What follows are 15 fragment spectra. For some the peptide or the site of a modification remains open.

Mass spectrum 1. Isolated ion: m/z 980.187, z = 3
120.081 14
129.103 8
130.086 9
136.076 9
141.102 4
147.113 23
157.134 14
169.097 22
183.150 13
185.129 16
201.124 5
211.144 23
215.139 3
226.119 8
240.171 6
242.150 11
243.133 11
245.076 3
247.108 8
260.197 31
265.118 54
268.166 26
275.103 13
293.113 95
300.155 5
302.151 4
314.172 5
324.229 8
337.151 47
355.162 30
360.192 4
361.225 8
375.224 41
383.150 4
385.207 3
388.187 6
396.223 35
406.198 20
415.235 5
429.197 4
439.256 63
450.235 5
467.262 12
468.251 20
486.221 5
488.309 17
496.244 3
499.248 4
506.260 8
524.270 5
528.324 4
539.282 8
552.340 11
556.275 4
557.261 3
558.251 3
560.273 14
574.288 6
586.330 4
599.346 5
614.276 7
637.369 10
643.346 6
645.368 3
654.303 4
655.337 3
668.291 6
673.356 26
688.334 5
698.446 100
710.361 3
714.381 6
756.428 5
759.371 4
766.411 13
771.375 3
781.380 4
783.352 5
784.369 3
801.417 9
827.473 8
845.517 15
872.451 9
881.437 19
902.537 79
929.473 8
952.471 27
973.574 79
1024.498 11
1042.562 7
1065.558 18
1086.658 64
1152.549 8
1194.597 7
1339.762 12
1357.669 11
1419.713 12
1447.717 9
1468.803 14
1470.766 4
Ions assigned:
120.081	imm. F
129.103	y(1)-H2O
130.086	y(1)-NH3
136.076	imm. Y
141.102	int. PA-CO
147.113	y(1)
157.134	int. AL-CO
169.097	int. PA
183.150	int. IP-CO
185.129	int. AL
211.144	int. IP
215.139	int. LE-CO
242.150	int. AGL
243.133	int. LE
245.076	int. ED
260.197	y(2)
265.118	a(2)
268.166	int. PAV
275.103	b(2)-H2O
293.113	b(2)
300.155	int. GLE
302.151	int. GFP
314.172	int. ALE
324.229	int. PLI
375.224	y(3)
388.187	b(3)-H2O
396.223	int. PAVQ
406.198	b(3)
415.235	int. GFPL
429.197	int. LEDA
439.256	int. PLID
467.262	int. PAVQA
488.309	y(4)
552.340	int. PLIDI
556.275	b(5)-H2O
574.288	b(5)
673.356	b(6)
698.446	y(6)
801.417	b(7)
845.517	y(7)
872.451	b(8)
902.537	y(8)
929.473	b(9)
973.574	y(9)
1042.562	b(10)
1086.658	y(10)
1339.762	y(13)
1357.669	b(13)
1468.803	y(14)
Peptide matches:
1. EYIPAVQAGLEDALEN[-17.0265]GVLAGFPLIDIK (confidence 70%)
2. none of these (confidence 30%)

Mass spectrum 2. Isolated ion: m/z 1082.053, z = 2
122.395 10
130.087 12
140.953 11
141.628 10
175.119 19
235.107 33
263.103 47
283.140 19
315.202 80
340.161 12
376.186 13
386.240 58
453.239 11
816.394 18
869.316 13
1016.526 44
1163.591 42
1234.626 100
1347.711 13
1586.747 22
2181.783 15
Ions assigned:
130.087	y(1)-NH3
235.107	a(2)
263.103	b(2)
283.140	int. PNA
315.202	y(3)
340.161	int. GPNA
376.186	b(3)
386.240	y(4)
816.394	b(8)
1016.526	y(10)
1163.591	y(11)
1347.711	y(13)
Peptide matches:
1. DFLTGPNAIAFSTEDVVAPAK (confidence 90%)
Formula: C98H151N23O32 | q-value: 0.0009 | Protein match: Large ribosomal subunit protein uL10 (rplJ, P42923)

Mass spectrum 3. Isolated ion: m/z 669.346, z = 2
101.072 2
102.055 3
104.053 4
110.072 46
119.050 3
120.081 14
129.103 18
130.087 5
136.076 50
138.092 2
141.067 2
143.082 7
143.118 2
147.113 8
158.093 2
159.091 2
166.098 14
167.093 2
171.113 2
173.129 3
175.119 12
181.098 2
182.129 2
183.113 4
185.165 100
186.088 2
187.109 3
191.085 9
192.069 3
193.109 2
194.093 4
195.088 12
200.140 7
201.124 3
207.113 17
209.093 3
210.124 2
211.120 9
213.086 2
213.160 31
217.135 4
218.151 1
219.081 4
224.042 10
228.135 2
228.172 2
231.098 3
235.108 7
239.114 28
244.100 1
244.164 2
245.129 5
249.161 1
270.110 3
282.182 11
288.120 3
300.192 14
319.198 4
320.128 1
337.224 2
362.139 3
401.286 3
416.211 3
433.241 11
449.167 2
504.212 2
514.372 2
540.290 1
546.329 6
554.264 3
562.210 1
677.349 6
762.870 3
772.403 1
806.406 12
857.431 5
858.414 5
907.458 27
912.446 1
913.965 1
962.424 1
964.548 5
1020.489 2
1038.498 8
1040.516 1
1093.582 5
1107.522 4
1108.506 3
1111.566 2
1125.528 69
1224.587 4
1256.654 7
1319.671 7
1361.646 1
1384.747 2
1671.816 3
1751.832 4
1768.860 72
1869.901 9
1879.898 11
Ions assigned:
102.055	imm. E
104.053	imm. M
129.103	y(1)-H2O
130.087	y(1)-NH3
147.113	y(1)
185.165	a(2)
200.140	y(2)-H2O
201.124	y(2)-NH3
213.160	b(2)
218.151	y(2)
282.182	b(3)-H2O
300.192	b(3)
319.198	y(3)
320.128	int. SMT
362.139	int. MTE
416.211	y(4)-NH3
433.241	y(4)
546.329	y(5)
554.264	y(10)-H2O²⁺
806.406	y(7)
907.458	y(8)
1020.489	y(9)-H2O
1038.498	y(9)
1107.522	y(10)-H2O
1108.506	y(10)-NH3
1125.528	y(10)
1224.587	y(11)
Peptide matches:
1. LVSMTEMLNTAK (confidence 99%)
Formula: C56H100N14O19S2 | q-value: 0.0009 | Protein match: Probable fructose-bisphosphate aldolase (fbaA, P13243)

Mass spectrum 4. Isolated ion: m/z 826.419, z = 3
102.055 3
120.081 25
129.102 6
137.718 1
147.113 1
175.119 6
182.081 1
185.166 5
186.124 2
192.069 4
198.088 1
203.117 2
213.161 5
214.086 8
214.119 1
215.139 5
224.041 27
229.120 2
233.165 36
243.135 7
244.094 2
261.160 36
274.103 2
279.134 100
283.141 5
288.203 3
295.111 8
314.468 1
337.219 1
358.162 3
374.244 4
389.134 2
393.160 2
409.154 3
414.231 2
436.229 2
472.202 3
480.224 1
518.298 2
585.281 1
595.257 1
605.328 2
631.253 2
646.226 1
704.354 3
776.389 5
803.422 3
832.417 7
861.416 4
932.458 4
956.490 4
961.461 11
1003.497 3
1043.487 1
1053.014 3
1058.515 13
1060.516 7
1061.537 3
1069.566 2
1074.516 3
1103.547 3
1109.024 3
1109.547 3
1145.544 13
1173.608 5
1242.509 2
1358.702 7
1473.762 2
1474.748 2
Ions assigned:
102.055	imm. E
120.081	imm. F
175.119	y(1)
233.165	a(2)
261.160	b(2)
274.103	int. SGE
358.162	int. IED
374.244	b(3)
389.134	int. EDSG
518.298	y(4)
704.354	y(6)
832.417	y(8)
961.461	y(9)
1043.487	y(10)-NH3
1060.516	y(10)
1173.608	y(11)
1358.702	y(13)
1473.762	y(14)
Peptide matches:
1. LFIEDSGELN[+0.9840]GKIVEGAGETLER (confidence 90%)
Formula: C107H173N27O40 | Protein match: Leucine--tRNA ligase (leuS, P36430)

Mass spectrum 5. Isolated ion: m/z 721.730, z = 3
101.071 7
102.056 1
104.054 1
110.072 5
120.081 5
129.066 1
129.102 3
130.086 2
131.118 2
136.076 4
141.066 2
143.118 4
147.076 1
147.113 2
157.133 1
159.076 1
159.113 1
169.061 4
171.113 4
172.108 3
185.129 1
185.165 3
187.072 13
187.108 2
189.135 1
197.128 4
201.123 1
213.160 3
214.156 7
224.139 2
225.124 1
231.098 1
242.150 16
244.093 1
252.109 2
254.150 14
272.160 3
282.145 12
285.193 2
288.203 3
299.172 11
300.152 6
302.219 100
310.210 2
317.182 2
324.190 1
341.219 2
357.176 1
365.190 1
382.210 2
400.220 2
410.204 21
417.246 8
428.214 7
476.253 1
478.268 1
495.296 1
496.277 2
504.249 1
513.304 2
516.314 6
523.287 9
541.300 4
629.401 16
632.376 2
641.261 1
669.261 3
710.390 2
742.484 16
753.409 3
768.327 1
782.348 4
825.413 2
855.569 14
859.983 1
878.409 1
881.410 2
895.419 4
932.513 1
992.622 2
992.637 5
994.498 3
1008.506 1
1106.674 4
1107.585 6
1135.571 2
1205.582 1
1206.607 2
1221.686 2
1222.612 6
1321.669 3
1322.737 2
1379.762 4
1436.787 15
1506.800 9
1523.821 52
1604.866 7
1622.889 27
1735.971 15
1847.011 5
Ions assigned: nothing assigned
Peptide matches: unidentified

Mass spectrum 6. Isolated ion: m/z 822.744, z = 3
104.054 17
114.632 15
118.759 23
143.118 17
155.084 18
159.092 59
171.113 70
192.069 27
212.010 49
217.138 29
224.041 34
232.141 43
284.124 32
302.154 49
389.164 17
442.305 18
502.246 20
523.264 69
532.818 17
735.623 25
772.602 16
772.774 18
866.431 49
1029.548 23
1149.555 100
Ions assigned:
104.054	imm. M
143.118	a(2)
155.084	int. PG
171.113	b(2)
232.141	y(2)
284.124	int. PGE
302.154	b(3)
523.264	y(4)
866.431	y(7)
1149.555	y(10)
Peptide matches:
1. AVMLGSLLAGTSESPGETEIYQGR (confidence 90%)
Formula: C105H172N28O38S | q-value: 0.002 | Protein match: Inosine-5'-monophosphate dehydrogenase (guaB, P21879)

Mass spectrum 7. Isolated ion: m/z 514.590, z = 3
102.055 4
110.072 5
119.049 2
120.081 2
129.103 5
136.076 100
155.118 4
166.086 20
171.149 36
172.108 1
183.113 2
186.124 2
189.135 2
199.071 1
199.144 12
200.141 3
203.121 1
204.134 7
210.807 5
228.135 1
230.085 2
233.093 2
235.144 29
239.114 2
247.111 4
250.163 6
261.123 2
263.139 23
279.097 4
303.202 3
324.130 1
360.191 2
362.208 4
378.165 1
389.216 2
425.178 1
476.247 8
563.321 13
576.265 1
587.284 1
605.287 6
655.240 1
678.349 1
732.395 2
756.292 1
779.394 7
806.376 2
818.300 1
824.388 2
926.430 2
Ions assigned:
102.055	imm. E
110.072	imm. H
172.108	y(1)-NH3
189.135	y(1)
200.141	a(2)
228.135	b(2)
389.216	y(3)
476.247	y(4)
587.284	y(5)-H2O
605.287	y(5)
806.376	b(8)-H2O
824.388	b(8)
Peptide matches:
1. NIIHGSDSLESAER[+14.0157] (confidence 35%)
2. NIIHGSDSLESAE[+14.0157]R (confidence 5%)
3. none of these (confidence 60%)

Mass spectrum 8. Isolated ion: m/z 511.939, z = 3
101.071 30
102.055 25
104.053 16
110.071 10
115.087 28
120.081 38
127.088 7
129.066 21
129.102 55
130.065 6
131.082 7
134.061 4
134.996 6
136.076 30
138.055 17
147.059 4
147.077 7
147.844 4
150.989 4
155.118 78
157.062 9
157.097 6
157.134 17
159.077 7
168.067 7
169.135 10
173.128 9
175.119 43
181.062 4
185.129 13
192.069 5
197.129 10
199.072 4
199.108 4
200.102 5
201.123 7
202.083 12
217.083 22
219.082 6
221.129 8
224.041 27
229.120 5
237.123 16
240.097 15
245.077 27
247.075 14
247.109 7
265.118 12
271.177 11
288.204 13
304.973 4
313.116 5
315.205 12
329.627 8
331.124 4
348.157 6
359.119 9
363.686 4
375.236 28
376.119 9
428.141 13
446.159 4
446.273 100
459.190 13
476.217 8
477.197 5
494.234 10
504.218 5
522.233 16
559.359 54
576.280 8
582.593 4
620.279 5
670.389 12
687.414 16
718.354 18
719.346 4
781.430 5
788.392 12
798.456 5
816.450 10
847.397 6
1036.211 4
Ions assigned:
101.071	imm. Q
102.055	imm. E
110.071	imm. H
127.088	a(2)
175.119	y(1)
271.177	y(2)-NH3
288.204	y(2)
375.236	y(3)
446.273	y(4)
494.234	a(5)
504.218	b(5)-H2O
522.233	b(5)
559.359	y(5)
670.389	y(6)-NH3
687.414	y(6)
718.354	b(7)
798.456	y(7)-H2O
847.397	b(8)
Peptide matches:
1. GPTHEPVEQLASLR (confidence 99%)
Formula: C66H108N20O22 | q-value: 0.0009 | Protein match: Transketolase (tkt, P45694)

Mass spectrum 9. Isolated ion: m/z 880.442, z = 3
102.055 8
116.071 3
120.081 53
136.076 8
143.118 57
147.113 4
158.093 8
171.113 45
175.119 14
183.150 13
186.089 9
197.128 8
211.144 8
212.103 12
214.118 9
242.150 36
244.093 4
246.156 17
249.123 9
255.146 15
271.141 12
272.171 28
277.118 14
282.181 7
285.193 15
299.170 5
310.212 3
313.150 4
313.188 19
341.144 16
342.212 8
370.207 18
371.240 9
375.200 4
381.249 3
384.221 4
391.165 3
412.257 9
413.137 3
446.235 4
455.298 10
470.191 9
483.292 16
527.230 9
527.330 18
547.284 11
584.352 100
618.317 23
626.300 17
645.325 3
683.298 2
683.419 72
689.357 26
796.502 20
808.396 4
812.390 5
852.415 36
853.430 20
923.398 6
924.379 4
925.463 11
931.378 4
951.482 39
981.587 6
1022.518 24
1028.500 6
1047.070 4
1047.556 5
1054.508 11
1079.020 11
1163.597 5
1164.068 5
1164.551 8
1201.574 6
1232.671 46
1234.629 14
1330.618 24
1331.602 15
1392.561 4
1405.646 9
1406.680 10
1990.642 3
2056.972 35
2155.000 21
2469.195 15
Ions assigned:
102.055	imm. E
136.076	imm. Y
143.118	a(2)
158.093	y(1)-NH3
171.113	b(2)
175.119	y(1)
242.150	b(3)
246.156	y(2)
282.181	int. PLA
285.193	a(4)
299.170	int. VAAG
313.188	b(4)
342.212	a(5)
370.207	b(5)
375.200	y(3)
381.249	int. PLAV
446.235	y(4)
455.298	a(6)
483.292	b(6)
547.284	y(5)
618.317	y(6)
689.357	y(7)
852.415	y(8)
951.482	y(9)
1022.518	y(10)
1079.020	y(21)²⁺
1164.068	y(23)²⁺
1232.671	y(12)
2469.195	y(25)
Peptide matches:
1. AVAAGIVGVQVDGMDPLAVYAATAEAR with an aluminium ion in place of three protons (+23.958 Da) (unlocalised) (confidence 90%)
Protein match: Pyruvate dehydrogenase E1 component subunit alpha (pdhA, P21881)

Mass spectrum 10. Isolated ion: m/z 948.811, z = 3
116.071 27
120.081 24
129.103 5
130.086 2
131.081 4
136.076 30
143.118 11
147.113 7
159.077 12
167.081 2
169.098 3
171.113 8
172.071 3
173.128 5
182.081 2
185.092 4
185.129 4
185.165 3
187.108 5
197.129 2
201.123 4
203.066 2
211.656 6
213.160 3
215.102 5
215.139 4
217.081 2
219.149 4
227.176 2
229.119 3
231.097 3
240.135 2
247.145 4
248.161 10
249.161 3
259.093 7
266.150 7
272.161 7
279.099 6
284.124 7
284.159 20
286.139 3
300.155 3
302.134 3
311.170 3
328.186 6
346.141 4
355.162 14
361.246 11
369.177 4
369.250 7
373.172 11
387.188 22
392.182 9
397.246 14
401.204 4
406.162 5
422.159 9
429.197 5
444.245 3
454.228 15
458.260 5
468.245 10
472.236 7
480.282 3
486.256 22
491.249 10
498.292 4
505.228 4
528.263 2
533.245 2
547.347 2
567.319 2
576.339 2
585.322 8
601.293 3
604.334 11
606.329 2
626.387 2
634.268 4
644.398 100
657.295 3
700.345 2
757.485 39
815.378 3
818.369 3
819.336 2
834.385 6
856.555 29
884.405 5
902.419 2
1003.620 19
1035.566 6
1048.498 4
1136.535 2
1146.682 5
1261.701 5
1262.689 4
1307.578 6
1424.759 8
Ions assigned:
116.071	y(2)-NH3²⁺
120.081	imm. F
129.103	y(1)-H2O
130.086	y(1)-NH3
131.081	a(2)
136.076	imm. Y
143.118	int. GI-CO
147.113	y(1)
159.077	b(2)
167.081	int. PS-H2O
169.098	int. SV-H2O
171.113	int. GI
172.071	int. NG
185.092	int. PS
185.129	int. AL
185.165	int. VI-CO
187.108	int. SV
197.129	int. IT-H2O
201.123	int. LD-CO
203.066	int. DS
213.160	int. VI
215.102	int. DV
215.139	int. IT
219.149	int. FV-CO
229.119	int. LD
231.097	int. DE[+14.0157]-CO
247.145	int. FV
248.161	y(2)
259.093	int. DE[+14.0157]
266.150	int. PSV-H2O
272.161	b(3)
279.099	int. YD
284.159	int. PSV
300.155	int. ALD
328.186	int. LDV
361.246	y(3)
369.177	b(4)-H2O
387.188	b(4)
392.182	int. IYD
397.246	int. VIPS
406.162	int. DE[+14.0157]F
422.159	int. YDE[+14.0157]
429.197	int. DVVD
458.260	a(5)
468.245	b(5)-H2O
486.256	b(5)
498.292	int. PSVIT
505.228	int. DE[+14.0157]FV
547.347	y(5)
567.319	b(6)-H2O
585.322	b(6)
626.387	y(6)-H2O
644.398	y(6)
700.345	b(7)
757.485	y(7)
815.378	b(8)
856.555	y(8)
884.405	b(9)-H2O
902.419	b(9)
1003.620	y(9)
1146.682	y(10)
1261.701	y(11)
1307.578	b(13)
1424.759	y(12)
Peptide matches:
1. SALDVVDDSYANGIYDE[+14.0157]FVIPSVITK (confidence 85%)
2. none of these (confidence 15%)
Formula: C129H198N28O44 | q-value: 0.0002 | Protein match: 2,3-bisphosphoglycerate-independent phosphoglycerate mutase (gpmI, P39773)

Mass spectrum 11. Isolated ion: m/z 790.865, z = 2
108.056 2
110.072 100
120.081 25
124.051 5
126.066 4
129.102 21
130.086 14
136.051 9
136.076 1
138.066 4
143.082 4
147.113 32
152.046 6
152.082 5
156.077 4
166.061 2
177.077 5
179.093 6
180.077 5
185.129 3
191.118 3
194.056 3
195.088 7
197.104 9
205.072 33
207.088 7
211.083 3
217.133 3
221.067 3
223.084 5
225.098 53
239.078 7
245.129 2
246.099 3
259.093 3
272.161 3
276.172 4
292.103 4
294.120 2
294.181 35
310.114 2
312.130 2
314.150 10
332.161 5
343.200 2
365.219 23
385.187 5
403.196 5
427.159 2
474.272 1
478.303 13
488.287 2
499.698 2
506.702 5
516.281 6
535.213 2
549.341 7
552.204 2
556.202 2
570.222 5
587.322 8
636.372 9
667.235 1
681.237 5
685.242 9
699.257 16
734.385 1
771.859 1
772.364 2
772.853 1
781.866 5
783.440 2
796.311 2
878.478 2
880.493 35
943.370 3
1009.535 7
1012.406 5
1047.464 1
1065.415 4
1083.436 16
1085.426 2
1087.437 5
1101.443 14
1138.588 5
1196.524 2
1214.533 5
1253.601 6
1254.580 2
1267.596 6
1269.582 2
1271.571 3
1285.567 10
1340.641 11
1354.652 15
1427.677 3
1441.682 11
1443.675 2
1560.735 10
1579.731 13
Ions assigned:
110.072	imm. H
120.081	imm. F
129.102	y(1)-H2O
130.086	y(1)-NH3
147.113	y(1)
185.129	int. AL
197.104	a(2)
207.088	b(2)-H2O
225.098	b(2)
259.093	int. EE
272.161	int. SAL
276.172	y(2)-H2O
294.120	b(3)-H2O
294.181	y(2)
312.130	b(3)
343.200	int. SALA
365.219	y(3)
427.159	b(4)
478.303	y(4)
549.341	y(5)
556.202	b(5)
636.372	y(6)
667.235	b(6)-H2O
685.242	b(6)
781.866	precursor-H2O²⁺
783.440	y(7)
878.478	y(8)-H2O
1085.426	b(10)-H2O
1443.675	y(13)
Peptide matches:
1. HSSDEEP[+15.9949]FSALAFK (confidence 75%)
2. none of these (confidence 25%)

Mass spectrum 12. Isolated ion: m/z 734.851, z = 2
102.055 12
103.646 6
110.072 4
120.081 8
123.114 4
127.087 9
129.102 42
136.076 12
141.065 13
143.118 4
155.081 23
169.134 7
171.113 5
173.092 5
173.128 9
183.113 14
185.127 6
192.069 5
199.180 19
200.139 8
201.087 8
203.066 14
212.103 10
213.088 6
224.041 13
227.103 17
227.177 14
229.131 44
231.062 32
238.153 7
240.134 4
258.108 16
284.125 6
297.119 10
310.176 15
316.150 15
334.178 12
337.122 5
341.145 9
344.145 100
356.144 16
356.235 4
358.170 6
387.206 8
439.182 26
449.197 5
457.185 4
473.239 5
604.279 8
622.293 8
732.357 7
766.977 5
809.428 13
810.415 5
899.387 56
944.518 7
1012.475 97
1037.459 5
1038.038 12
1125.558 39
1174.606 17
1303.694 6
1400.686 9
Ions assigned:
129.102	y(1)-H2O
136.076	imm. Y
199.180	int. IL-CO
203.066	a(2)
227.177	int. IL
231.062	b(2)
310.176	y(2)
316.150	a(3)
344.145	b(3)
473.239	y(3)
899.387	y(8)
1012.475	y(9)
1125.558	y(10)
Peptide matches:
1. DDILID[-18.0106]GGNTYYK (confidence 45%)
2. DDILIDGGNT[-18.0106]YYK (confidence 40%)
3. none of these (confidence 15%)
Protein match: 6-phosphogluconate dehydrogenase, NADP(+)-dependent, decarboxylating (gndA, P80859)

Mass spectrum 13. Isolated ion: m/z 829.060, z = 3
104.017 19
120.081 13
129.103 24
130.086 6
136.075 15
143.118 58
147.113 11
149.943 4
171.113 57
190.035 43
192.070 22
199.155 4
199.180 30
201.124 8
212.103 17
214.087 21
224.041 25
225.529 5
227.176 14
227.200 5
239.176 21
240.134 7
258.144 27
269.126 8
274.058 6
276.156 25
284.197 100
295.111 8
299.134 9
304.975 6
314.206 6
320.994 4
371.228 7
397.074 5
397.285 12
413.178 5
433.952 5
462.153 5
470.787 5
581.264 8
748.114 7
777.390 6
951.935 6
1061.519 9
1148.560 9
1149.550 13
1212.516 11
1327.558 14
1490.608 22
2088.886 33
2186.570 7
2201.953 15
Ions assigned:
120.081	imm. F
129.103	y(1)-H2O
130.086	y(1)-NH3
136.075	imm. Y
143.118	a(2)
147.113	y(1)
171.113	b(2)
199.180	int. II-CO
201.124	int. LS
212.103	int. PN
227.176	int. II
258.144	y(2)-H2O
269.126	int. GPN
276.156	y(2)
284.197	b(3)
299.134	int. PNS
314.206	int. ILS
371.228	int. ILSG
397.285	b(4)
1212.516	y(9)
1327.558	y(10)
1490.608	y(11)
2088.886	y(18)
2201.953	y(19)
Peptide matches:
1. GIILSGGPNSVYDE[+14.0157]NSFRC[+71.0371]DEK (confidence 15%)
2. GIILSGGPNSVYDENSFR[+14.0157]C[+71.0371]DEK (confidence 10%)
3. GIILSGGPNSVYDENSFRC[+71.0371]D[+14.0157]EK (confidence 10%)
4. none of these (confidence 65%)

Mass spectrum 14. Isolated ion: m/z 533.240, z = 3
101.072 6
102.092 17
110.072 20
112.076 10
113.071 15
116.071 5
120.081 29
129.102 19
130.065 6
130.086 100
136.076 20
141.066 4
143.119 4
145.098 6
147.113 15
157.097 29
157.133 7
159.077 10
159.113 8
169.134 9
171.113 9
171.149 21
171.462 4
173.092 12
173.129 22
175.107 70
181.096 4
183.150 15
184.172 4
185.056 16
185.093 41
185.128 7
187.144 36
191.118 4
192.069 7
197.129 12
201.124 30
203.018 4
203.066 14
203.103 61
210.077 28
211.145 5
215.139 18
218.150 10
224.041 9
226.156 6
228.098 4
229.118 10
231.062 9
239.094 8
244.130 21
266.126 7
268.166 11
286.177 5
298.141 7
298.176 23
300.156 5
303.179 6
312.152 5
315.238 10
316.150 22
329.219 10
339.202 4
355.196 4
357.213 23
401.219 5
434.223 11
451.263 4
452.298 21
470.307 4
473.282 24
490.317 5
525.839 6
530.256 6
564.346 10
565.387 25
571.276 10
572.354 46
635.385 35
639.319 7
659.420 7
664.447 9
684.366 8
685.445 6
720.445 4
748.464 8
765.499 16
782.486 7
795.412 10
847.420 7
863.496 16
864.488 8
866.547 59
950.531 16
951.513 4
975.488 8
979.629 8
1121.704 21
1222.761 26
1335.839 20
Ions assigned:
110.072	imm. H
120.081	imm. F
136.076	imm. Y
203.066	a(2)
231.062	b(2)
303.179	y(3)
434.223	y(4)
571.276	y(5)
684.366	y(6)
847.420	y(7)
975.488	y(9)
Peptide matches:
1. DDSSAFGAYLHMGGR[+14.0157] (confidence 40%)
2. none of these (confidence 60%)

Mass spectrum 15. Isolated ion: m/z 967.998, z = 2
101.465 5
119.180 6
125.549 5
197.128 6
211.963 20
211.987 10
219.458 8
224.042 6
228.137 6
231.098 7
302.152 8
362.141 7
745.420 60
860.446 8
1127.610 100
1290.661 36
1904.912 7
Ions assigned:
197.128	b(2)-H2O
231.098	int. TE
302.152	int. MGI
362.141	int. TEM
745.420	y(7)
860.446	y(8)
1127.610	y(11)
1290.661	y(12)
Peptide matches:
1. LTEMGIYPAVDPLASTSR[+14.0157] (confidence 35%)
2. none of these (confidence 65%)

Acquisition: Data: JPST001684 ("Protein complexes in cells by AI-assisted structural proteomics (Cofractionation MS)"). Sampled organism(s): Bacillus subtilis subsp. subtilis str. 168. Proteins were cut into peptides with trypsin. For these measurements the instrument was Q Exactive.